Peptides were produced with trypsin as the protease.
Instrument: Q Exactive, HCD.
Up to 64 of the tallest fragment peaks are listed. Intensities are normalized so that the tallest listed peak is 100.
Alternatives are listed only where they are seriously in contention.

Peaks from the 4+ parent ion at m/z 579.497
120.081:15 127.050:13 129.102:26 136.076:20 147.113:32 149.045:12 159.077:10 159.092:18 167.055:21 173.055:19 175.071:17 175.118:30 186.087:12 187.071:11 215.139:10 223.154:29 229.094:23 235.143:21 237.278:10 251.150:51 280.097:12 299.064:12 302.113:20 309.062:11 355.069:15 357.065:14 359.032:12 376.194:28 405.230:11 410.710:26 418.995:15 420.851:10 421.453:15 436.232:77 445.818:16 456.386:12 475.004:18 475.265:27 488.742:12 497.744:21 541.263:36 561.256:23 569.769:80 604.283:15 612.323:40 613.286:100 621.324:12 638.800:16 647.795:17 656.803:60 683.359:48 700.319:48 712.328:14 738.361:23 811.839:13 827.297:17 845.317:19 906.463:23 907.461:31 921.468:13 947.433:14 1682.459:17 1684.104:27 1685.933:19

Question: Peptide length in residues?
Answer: A total of 23 residues.

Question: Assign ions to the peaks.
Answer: 175.118 -> y1 +R, 376.194 -> y3 +NS, 475.265 -> y4 +V, 612.323 -> y5 +H, 683.359 -> y6 +A, 410.710 -> y7²⁺ +H, 907.461 -> y8 +S, 497.744 -> y9²⁺ +S, 541.263 -> y10²⁺ +S, 569.769 -> y11²⁺ +G, 613.286 -> y12²⁺ +S, 656.803 -> y13²⁺ +S, 700.319 -> y14²⁺ +S, 173.055 -> b2 +GD, 845.317 -> b8, 488.742 -> y9-H2O²⁺, 561.256 -> y11-NH3²⁺, 604.283 -> y12-H2O²⁺, 647.795 -> y13-H2O²⁺, 827.297 -> b8-H2O, 159.077 -> int(AS), 175.071 -> int(SS), 186.087 -> int(GQ), 187.071 -> int(DA), 302.113 -> int(DW), 159.092 -> immonium W

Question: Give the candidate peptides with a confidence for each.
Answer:
1. GDGQDWDAASSSGSSSHAHVNSR - confident, 99%

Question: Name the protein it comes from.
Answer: Rotatin (RTTN, Q86VV8), residues 325 to 347.

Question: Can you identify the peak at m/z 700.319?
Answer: You are looking at y14²⁺ at m/z 700.319, which corresponds to the last 14 residues (SSSGSSSHAHVNSR), charge 2+.